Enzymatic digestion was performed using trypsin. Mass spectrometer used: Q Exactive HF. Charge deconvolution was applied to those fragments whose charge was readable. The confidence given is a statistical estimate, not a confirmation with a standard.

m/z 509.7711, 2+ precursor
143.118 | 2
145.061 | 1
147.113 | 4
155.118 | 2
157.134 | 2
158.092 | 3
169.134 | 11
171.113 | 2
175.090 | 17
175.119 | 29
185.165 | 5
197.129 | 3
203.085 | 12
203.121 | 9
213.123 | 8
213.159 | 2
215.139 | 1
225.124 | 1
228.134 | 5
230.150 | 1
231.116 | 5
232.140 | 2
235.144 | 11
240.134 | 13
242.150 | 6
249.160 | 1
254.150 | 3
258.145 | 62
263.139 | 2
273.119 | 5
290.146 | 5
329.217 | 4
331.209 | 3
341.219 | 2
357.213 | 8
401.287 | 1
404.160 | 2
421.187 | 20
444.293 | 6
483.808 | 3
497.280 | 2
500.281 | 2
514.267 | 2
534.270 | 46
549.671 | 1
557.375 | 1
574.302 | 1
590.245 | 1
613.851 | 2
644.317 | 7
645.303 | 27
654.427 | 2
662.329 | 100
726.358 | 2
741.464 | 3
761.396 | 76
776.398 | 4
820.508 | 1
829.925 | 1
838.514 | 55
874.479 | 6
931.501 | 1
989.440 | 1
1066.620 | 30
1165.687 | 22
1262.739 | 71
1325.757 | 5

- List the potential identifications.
  SGLVQLMDR
Confidence: secure, 99%
Next best: none found

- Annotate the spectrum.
  int. GL-CO = 143.118, b2 = 145.061, y1-NH3 = 158.092, int. GL = 171.113, y1 = 175.119, int. LV-CO = 185.165, int. LV = 213.159, int. VQ = 228.134, a3 = 230.150, b3-H2O = 240.134, int. QL = 242.150, b3 = 258.145, y2-NH3 = 273.119, y2 = 290.146, a4 = 329.217, int. LVQ = 341.219, b4 = 357.213, y3-NH3 = 404.160, y3 = 421.187, y4 = 534.270, y5-H2O = 644.317, y5-NH3 = 645.303, y5 = 662.329, y6 = 761.396, y7 = 874.479, y8 = 931.501

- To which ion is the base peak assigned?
  The ion at m/z 662.329 is y5, corresponding to the last 5 residues (QLMDR), charge 1+.

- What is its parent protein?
  HECT domain E3 ubiquitin protein ligase 4 (Hectd4, E9Q2E4), residues 1712 to 1720.